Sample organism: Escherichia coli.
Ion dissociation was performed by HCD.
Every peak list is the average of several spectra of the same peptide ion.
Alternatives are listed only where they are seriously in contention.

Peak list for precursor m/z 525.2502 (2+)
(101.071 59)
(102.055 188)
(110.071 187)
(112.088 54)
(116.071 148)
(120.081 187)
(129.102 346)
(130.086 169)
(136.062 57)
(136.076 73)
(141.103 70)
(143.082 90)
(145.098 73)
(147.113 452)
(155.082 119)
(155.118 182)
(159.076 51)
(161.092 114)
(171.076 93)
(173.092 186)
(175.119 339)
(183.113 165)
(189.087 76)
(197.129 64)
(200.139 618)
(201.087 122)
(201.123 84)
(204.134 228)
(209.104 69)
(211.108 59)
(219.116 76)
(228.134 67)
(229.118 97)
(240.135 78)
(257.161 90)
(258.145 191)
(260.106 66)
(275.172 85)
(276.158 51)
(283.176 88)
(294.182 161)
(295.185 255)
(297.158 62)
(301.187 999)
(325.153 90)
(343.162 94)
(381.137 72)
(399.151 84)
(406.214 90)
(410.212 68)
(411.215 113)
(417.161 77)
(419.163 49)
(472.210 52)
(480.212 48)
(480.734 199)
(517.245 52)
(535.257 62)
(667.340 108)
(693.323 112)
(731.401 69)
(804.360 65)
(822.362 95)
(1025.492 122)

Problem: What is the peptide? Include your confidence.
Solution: NLESAEMQK
Conf.: 99%

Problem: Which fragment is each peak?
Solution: [(147.113, "y1"), (275.172, "y2"), (406.214, "y3"), (535.257, "y4"), (693.323, "y6"), (822.362, "y7"), (228.134, "b2"), (129.102, "y1-H2O"), (130.086, "y1-NH3"), (257.161, "y2-H2O"), (258.145, "y2-NH3"), (517.245, "y4-H2O"), (804.360, "y7-H2O"), (211.108, "b2-NH3"), (200.139, "a2"), (417.161, "int ESAE"), (419.163, "int SAEM"), (101.071, "Imm-Q"), (102.055, "Imm-E")]

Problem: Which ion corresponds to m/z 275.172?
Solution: m/z 275.172: y2, the last 2 residues (QK), charge 1+.